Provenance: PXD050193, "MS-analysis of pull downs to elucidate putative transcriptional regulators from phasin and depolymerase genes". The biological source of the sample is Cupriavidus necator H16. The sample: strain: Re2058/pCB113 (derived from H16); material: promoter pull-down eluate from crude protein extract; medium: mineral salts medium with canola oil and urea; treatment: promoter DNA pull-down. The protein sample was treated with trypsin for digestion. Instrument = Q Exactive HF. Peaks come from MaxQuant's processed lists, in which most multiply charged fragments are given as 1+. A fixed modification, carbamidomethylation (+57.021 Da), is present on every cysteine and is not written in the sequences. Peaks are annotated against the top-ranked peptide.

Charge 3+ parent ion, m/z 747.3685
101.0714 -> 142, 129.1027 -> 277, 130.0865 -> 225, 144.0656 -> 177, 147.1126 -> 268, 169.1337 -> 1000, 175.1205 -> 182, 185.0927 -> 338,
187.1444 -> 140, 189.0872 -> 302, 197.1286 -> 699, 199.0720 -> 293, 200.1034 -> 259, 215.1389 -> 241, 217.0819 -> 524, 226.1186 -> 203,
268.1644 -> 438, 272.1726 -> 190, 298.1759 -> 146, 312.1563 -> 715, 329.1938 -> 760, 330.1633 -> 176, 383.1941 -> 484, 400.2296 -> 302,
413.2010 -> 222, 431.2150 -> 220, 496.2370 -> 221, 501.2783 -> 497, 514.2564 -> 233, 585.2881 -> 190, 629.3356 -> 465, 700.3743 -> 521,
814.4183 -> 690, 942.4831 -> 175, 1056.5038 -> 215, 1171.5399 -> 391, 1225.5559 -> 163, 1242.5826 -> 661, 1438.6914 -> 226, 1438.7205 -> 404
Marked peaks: y1 +R (175.12); y2 +P (272.17); y3 +G (329.19); y4 +A (400.23); y5 +T (501.28); y6 +Q (629.34); y7 +A (700.37); y8 +N (814.42); y9 +Q (942.48); y10 +N (1056.50); y11 +D (1171.54); y12 +A (1242.58); y14 +PV (1438.69); b2 +DT (217.08); b3 +L (330.16); b4 +T (431.22); y12-NH3 (1225.56); b2-H2O (199.07); b3-H2O (312.16); b4-H2O (413.20); b5-H2O (514.26); b6-H2O (585.29); a2 (189.09); internal PV-CO (169.13); internal TL-CO (187.14); internal PV (197.13); internal AQ (200.10); internal TL (215.14); internal GAP (226.12); internal APV (268.16); internal PVAD (383.19); Q immonium (101.07)
Best hit: DTLTTAAGAPVADNQNAQTAGPR
Confidence: almost certain
Error: +0.3 ppm; Bonds covered: 16 of 22; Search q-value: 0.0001; From protein: Catalase (katE1, Q0K737); Protein positions: 5-27; Species: Cupriavidus necator; Measured neutral mass: 2239.084 Da